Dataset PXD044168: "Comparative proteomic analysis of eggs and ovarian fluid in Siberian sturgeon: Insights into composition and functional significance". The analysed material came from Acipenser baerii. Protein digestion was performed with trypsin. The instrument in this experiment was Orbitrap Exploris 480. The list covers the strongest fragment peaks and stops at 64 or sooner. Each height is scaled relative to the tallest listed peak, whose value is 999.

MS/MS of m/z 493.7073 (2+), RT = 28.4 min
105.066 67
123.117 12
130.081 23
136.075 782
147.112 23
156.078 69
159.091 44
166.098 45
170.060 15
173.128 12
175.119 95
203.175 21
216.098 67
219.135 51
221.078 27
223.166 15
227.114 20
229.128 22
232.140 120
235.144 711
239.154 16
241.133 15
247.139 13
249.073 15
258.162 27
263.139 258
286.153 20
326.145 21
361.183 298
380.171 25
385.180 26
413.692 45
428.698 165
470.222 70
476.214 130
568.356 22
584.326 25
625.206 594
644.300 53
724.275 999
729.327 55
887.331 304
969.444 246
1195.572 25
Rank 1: VYVC[+45.9877]DEGR (confident, 99%)
PTMs: methylthio (MMTS) blocking on C4 | Chemical formula: C40H63N11O14S2 | Calculated mass: 985.3997 Da | Precursor mass error: +0.3 ppm | Bond coverage: 7 of 7 | Source protein: Gelsolin (GSN, A0AAD8CRW3) | Observed mass: 985.400 Da | Stretches of unproven order: none
Matched peaks:
- y6, 724.275
- immonium Y, 136.075
- a2, 235.144
- y5, 625.206
- y7, 887.331
- y3, 361.183
- b2, 263.139
- y4, 476.214
- y2, 232.140
- y1, 175.119
- internal VC[+45.9877]-CO, 221.078
- internal VC[+45.9877], 249.073